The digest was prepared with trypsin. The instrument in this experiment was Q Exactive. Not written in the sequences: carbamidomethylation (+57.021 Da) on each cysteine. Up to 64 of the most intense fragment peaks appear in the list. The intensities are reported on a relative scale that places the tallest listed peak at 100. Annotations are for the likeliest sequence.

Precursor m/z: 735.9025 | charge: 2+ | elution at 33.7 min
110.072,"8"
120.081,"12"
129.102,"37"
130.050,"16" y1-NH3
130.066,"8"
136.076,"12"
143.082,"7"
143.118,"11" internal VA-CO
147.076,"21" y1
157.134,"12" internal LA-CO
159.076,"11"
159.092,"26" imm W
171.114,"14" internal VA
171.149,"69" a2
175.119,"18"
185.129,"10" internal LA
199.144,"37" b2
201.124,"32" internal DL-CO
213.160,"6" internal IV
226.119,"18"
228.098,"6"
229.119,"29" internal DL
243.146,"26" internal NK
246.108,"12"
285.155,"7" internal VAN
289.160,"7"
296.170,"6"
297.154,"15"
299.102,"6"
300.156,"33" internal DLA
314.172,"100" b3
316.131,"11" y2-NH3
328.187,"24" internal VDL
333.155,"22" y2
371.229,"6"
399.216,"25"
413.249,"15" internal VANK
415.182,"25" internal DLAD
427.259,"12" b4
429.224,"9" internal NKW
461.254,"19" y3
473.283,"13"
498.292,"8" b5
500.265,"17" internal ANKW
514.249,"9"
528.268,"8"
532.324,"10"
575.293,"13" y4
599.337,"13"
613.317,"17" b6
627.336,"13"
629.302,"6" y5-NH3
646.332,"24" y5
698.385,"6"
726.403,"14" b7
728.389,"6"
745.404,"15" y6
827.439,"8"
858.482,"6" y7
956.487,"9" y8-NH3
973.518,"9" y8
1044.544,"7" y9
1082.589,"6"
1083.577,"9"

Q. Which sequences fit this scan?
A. VVDLADIVANKWQ
Assignment confidence: confident, 99%